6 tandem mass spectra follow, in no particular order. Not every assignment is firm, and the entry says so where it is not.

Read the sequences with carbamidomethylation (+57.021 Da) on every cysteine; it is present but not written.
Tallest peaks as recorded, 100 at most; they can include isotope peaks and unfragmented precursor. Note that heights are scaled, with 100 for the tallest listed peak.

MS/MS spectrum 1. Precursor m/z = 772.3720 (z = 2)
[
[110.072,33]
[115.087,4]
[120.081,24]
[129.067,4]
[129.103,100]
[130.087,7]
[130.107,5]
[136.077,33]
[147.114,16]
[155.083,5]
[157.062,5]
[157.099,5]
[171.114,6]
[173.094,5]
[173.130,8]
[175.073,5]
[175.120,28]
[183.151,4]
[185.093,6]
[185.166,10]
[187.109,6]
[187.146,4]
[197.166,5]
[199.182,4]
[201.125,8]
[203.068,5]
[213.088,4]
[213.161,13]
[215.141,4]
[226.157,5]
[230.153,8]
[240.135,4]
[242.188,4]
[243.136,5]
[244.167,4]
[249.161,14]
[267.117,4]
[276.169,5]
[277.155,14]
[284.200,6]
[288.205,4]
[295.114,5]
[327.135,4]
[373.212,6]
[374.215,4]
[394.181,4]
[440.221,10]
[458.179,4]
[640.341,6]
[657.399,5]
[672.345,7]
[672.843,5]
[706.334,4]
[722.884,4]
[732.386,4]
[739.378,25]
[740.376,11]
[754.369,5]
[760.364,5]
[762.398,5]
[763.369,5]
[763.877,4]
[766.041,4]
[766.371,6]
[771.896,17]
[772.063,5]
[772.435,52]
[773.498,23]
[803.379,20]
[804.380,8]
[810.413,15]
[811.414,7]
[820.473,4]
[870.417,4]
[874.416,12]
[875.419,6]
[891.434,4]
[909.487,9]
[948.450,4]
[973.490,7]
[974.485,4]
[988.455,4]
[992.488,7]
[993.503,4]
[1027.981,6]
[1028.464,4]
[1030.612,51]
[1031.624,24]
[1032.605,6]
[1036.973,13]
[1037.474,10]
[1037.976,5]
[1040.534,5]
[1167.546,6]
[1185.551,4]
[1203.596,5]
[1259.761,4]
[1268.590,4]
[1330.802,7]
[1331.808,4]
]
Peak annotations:
m/z 136.077: imm(Y)
m/z 175.120: y1
m/z 739.378: y7-64
m/z 803.379: y7
m/z 810.413: y8-64
m/z 277.155: b2
m/z 249.161: a2
m/z 874.416: y8
m/z 740.376: parent-64(2+)
m/z 440.221: b3
m/z 909.487: y9-64
m/z 804.380: y7 isotope
m/z 973.490: y9
m/z 811.414: y8-64 isotope
m/z 875.419: y8 isotope
m/z 1040.534: y10-64
m/z 1203.596: y11-64
m/z 763.369: parent-18(2+)
m/z 974.485: y9 isotope
m/z 706.334: y6
m/z 763.877: parent-18(2+) isotope
Candidate peptides:
1) IYYMVAPSPEAM[Oxidation]R	99%
Modifications: oxidation on M12; Theoretical neutral mass: 1542.7211 Da; Precursor mass error: +5.4 ppm

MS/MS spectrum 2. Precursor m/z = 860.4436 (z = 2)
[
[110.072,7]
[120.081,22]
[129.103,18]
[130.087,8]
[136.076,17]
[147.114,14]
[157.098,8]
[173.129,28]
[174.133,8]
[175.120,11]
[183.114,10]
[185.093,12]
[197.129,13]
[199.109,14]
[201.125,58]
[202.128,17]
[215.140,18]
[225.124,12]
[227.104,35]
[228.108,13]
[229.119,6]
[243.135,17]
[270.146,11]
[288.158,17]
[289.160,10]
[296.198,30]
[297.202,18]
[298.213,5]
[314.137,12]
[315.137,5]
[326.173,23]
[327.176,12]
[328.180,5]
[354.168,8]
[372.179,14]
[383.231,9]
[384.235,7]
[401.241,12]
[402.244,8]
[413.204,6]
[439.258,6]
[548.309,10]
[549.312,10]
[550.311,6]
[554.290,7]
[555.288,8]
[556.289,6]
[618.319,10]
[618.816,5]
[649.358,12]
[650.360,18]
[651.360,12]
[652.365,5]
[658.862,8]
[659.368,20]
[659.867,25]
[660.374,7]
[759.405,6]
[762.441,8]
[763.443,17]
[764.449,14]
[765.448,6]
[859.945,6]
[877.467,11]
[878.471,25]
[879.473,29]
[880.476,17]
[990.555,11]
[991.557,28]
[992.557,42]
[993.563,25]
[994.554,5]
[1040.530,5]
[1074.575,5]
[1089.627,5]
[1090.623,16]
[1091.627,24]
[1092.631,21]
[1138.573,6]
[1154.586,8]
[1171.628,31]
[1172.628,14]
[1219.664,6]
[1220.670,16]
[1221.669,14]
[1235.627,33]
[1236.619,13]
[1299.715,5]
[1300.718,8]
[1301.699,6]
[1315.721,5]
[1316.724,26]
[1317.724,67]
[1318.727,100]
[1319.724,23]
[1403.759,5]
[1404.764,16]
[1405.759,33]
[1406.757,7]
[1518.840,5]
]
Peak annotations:
m/z 1235.627: y11
m/z 1171.628: y11-64
m/z 120.081: imm(F)
m/z 215.140: a2
m/z 243.135: b2
m/z 372.179: b3
m/z 1172.628: y11-64 isotope
m/z 225.124: b2-18
m/z 175.120: y1
m/z 618.319: y11(2+)
m/z 549.312: y4
m/z 354.168: b3-18
m/z 1138.573: y10
m/z 550.311: y4 isotope
m/z 1074.575: y10-64
m/z 618.816: y11(2+) isotope
Candidate peptides:
1) EIELPSGQLM[Oxidation]GLFNR	90%
Modifications: oxidation on M10; Theoretical neutral mass: 1718.8662 Da; Precursor mass error: +3.8 ppm

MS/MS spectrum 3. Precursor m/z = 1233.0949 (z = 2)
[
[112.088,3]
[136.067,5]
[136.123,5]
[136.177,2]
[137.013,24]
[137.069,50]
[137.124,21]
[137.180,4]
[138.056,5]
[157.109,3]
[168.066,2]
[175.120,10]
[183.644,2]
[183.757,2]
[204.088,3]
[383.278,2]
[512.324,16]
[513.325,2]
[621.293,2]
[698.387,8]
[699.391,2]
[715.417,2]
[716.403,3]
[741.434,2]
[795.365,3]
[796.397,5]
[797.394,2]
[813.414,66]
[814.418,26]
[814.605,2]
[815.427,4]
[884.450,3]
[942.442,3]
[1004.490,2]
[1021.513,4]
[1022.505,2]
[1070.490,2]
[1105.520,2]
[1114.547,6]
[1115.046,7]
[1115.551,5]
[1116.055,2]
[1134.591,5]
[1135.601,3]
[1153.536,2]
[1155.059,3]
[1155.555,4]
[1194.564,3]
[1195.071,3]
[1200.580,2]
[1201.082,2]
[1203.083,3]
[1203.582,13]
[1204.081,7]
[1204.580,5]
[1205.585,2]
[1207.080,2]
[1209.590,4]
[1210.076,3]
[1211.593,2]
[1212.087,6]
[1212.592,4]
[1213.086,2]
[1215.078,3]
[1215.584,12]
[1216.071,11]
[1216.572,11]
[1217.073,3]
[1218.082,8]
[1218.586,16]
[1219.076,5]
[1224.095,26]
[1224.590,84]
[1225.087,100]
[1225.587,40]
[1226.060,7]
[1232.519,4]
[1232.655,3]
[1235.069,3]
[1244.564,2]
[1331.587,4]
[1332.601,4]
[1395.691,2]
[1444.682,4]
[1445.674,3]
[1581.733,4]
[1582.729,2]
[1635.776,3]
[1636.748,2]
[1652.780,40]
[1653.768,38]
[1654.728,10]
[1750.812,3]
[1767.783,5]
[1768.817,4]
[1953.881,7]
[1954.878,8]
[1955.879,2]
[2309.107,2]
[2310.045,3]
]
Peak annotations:
m/z 1225.087: parent-17(2+) isotope
m/z 1224.590: parent-17(2+)
m/z 813.414: b7
m/z 1225.587: parent-17(2+) 2nd isotope
m/z 1652.780: y16
m/z 1224.095: parent-18(2+)
m/z 814.418: b7 isotope
m/z 512.324: b4
m/z 175.120: y1
m/z 1954.878: y19 isotope
m/z 698.387: b6
m/z 1953.881: y19
m/z 796.397: b7-17
m/z 1134.591: b10
m/z 1767.783: y17
m/z 1331.587: y13
m/z 1444.682: y14
m/z 1581.733: y15
m/z 815.427: b7 2nd isotope
m/z 1021.513: b9
m/z 1155.555: y22(2+) isotope
m/z 1332.601: y13 isotope
m/z 884.450: b8
m/z 1635.776: y16-17
m/z 157.109: y1-18
m/z 1155.059: y22(2+)
m/z 942.442: y9
m/z 795.365: y8
m/z 1135.601: b10 isotope
m/z 1445.674: y14 isotope
m/z 112.088: imm(R-17)
m/z 621.293: y6
m/z 513.325: b4 isotope
m/z 1004.490: b9-17
m/z 699.391: b6 isotope
m/z 383.278: b3
m/z 1582.729: y15 isotope
m/z 1244.564: y12
m/z 2309.107: y22
m/z 1955.879: y19 2nd isotope
m/z 1395.691: b13
m/z 1070.490: y10
m/z 797.394: b7-17 isotope
Candidate peptides:
1) RLLEGEDAHLSSSQFSSGSQSSR	99%
Modifications: none; Theoretical neutral mass: 2464.1579 Da; Precursor mass error: +7.1 ppm

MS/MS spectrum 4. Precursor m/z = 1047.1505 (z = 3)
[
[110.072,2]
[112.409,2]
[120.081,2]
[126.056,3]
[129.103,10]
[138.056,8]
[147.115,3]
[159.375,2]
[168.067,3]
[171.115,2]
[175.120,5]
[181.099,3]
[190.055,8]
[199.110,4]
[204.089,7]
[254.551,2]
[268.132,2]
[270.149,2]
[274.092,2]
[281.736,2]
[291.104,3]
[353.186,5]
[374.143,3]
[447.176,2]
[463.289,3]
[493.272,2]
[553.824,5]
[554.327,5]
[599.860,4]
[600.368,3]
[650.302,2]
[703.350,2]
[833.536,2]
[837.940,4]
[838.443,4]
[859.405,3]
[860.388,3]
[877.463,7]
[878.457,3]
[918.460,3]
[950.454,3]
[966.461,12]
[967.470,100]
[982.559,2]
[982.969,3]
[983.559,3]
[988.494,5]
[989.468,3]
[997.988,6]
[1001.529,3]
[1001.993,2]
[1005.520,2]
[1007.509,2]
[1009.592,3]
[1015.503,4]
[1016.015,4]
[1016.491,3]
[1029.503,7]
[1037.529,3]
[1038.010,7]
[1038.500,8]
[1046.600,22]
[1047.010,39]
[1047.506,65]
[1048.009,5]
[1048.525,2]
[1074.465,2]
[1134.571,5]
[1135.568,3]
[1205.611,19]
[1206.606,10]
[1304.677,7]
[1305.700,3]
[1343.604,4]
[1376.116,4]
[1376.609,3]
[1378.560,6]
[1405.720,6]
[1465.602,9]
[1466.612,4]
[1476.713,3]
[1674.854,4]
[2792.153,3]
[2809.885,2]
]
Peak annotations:
m/z 1205.611: y11
m/z 129.103: y1-18
m/z 1206.606: y11 isotope
m/z 1465.602: b13
m/z 190.055: b1
m/z 877.463: y8
m/z 1304.677: y12
m/z 1378.560: b12
m/z 1405.720: y13
m/z 1134.571: y10
m/z 988.494: y9-17
m/z 837.940: y16(2+)
m/z 1466.612: b13 isotope
m/z 838.443: y16(2+) isotope
m/z 1674.854: y16
m/z 374.143: b3-18
m/z 463.289: y4
m/z 1135.568: y10 isotope
m/z 950.454: y27(3+)
m/z 147.115: y1
m/z 291.104: b2
m/z 1005.520: y9
m/z 703.350: y13(2+)
m/z 1001.993: y19-17(2+)
m/z 447.176: int. TTDE
m/z 270.149: int. PTA
Candidate peptides:
1) [Acetyl]-M[Oxidation]TTDEGAKNNEESPTATVAEQGEDITSKK	90%
Modifications: acetylation on the N-terminus and oxidation on M1; Theoretical neutral mass: 3138.4147 Da; Precursor mass error: +4.8 ppm

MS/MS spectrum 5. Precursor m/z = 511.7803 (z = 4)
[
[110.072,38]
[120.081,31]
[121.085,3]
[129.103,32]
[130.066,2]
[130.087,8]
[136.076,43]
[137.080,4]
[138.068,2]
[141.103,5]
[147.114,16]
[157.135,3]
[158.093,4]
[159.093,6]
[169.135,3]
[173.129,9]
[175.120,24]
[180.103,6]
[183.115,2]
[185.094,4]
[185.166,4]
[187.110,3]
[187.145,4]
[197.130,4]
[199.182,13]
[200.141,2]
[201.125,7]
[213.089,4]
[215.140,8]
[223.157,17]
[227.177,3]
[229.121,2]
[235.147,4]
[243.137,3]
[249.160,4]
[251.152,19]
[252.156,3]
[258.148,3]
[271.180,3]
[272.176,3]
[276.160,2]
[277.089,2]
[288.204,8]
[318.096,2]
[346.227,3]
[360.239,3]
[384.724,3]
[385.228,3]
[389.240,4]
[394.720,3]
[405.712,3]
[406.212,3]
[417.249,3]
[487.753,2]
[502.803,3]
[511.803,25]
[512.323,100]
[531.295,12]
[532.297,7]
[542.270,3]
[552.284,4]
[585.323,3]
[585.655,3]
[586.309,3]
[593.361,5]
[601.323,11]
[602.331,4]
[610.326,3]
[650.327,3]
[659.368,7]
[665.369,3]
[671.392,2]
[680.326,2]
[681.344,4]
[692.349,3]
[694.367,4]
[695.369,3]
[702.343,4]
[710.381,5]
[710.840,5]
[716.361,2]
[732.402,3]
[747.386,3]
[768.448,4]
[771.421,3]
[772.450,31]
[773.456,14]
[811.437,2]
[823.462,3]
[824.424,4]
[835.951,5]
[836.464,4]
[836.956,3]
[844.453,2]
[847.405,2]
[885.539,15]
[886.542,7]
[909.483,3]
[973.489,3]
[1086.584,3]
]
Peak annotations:
m/z 129.103: y1-18
m/z 147.114: y1
m/z 199.182: a2
m/z 601.323: y5
m/z 130.087: y1-17
m/z 835.951: y14(2+)
m/z 602.331: y5 isotope
m/z 389.240: y3
m/z 227.177: b2
m/z 1086.584: y9
m/z 771.421: y13(2+)
m/z 973.489: y8
m/z 909.483: y15(2+)
m/z 258.148: y2-18
m/z 844.453: y7
m/z 276.160: y2
m/z 130.066: y2-17(2+)
m/z 716.361: y6
Candidate peptides:
1) IIM[Oxidation]EEVVKLEKDPDLEK	90%
Modifications: oxidation on M3; Theoretical neutral mass: 2043.0810 Da; Precursor mass error: +5.4 ppm

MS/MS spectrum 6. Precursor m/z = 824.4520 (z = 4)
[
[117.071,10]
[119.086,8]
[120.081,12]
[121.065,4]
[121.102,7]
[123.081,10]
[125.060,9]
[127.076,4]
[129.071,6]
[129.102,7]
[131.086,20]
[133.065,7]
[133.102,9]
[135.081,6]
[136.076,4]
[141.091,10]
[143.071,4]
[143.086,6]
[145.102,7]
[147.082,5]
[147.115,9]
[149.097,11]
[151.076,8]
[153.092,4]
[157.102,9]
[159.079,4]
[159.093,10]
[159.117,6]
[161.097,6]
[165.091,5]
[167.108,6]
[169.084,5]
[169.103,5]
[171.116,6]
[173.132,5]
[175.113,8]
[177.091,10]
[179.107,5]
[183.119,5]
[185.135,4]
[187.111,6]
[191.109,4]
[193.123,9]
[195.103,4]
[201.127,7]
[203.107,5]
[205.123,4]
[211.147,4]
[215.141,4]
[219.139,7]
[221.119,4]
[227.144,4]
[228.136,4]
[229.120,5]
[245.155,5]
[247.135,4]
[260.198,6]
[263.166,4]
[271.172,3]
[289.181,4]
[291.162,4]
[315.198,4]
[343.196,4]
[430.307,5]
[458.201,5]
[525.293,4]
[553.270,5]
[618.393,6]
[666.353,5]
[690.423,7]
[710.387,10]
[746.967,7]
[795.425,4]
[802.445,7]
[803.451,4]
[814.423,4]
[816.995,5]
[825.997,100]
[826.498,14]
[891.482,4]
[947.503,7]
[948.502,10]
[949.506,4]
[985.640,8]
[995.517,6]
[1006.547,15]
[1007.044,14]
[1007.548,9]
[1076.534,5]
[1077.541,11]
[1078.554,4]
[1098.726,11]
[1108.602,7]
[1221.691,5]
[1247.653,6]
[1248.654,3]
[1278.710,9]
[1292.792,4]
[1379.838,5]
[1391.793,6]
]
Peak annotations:
m/z 1006.547: y18(2+)
m/z 1007.044: y18(2+) isotope
m/z 1007.548: y18(2+) 2nd isotope
m/z 802.445: y7
m/z 947.503: y26(3+)
m/z 814.423: b7
m/z 228.136: b2
m/z 803.451: y7 isotope
m/z 271.172: y2-17
Candidate peptides:
1) VQLNLMDLVSGIPATQSQKIQEVGEITNLR	60%

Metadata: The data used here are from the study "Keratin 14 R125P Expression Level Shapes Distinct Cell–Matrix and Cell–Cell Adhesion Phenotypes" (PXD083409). The sample was obtained from Homo sapiens. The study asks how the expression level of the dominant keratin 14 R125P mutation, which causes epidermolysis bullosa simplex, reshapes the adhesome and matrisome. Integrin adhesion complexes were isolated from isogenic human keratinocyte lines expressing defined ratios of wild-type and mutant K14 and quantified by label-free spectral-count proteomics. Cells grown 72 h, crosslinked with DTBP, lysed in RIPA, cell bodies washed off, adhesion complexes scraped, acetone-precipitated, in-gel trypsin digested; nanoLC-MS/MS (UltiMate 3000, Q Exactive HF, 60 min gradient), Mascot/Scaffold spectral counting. Digestion of the proteins employed trypsin. MS/MS acquired on Q Exactive HF.